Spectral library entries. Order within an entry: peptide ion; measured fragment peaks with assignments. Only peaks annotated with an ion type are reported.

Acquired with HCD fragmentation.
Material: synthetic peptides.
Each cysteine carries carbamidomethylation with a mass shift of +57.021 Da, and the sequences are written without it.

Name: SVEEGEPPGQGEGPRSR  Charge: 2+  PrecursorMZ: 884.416
"159.112","2" <a2+>;
"175.119","3" <y1+>;
"187.107","1" <b2+>;
"259.091","1" <int. EE>;
"262.152","1" <y2+>;
"298.102","1" <int. EEG-H2O>;
"316.111","1" <int. EEG>;
"316.149","3" <b3+>;
"484.203","1" <b5-H2O+>;
"502.208","2" <b5+>;
"515.309","1" <y4+>;
"520.767","2" <y10++>;
"555.296","1" <y5-NH3+>;
"560.282","3" <y11-H2O++>;
"560.778","20" <y11-NH3++>;
"566.260","5" <int. PPGQGE>;
"569.291","100" <y11++>;
"572.326","9" <y5+>;
"624.808","2" <y12-H2O++>;
"631.259","3" <b6+>;
"633.813","2" <y12++>;
"662.324","26" <y13++>;
"726.844","18" <y14++>;
"728.306","1" <b7+>;
"791.366","6" <y15++>;
"868.437","1" <y8-H2O+>;
"869.412","5" <y8-NH3+>;
"875.413","15" <prec-H2O++>;
"875.902","11" <prec-NH3++>;
"1023.493","3" <y10-NH3+>;
"1040.521","2" <y10+>;
"1120.549","14" <y11-NH3+>;
"1137.569","6" <y11+>;
"1196.513","2" <b12+>;
"1249.581","1" <y12-NH3+>;
"1306.625","2" <y13-NH3+>;
"1593.715","2" <b16+>
Estimated probability: 0.99